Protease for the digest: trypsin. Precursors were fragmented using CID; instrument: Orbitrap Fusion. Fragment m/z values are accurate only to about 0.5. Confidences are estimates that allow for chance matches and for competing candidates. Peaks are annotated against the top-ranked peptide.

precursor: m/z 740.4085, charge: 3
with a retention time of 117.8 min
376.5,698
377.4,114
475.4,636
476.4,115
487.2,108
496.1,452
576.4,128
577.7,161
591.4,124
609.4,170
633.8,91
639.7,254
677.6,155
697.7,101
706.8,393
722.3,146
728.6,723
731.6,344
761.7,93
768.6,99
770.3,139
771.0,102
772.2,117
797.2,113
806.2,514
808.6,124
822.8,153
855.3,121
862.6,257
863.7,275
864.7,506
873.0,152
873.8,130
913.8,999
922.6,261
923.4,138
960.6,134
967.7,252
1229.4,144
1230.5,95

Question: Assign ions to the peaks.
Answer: 376.5 [y1] | 475.4 [y2] | 576.4 [y3] | 577.7 [y8++] | 706.8 [y11++] | 770.3 [y12++] | 806.2 [y13++] | 862.6 [y14++] | 967.7 [y16++] | 609.4 [b6] | 808.6 [b8] | 772.2 [b15++] | 822.8 [b16++] | 873.0 [b17++] | 922.6 [b18++] | 761.7 [y12-H2O++] | 797.2 [y13-H2O++] | 591.4 [b6-H2O] | 913.8 [b18-H2O++] | 496.1 [y7++ or b5] | 677.6 [y4 or y10++] | 377.4 [y1 M+1] | 476.4 [y2 M+1]

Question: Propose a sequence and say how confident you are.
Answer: VSVPLIAQGNSYPSETTVK(tmt)
How sure: very strong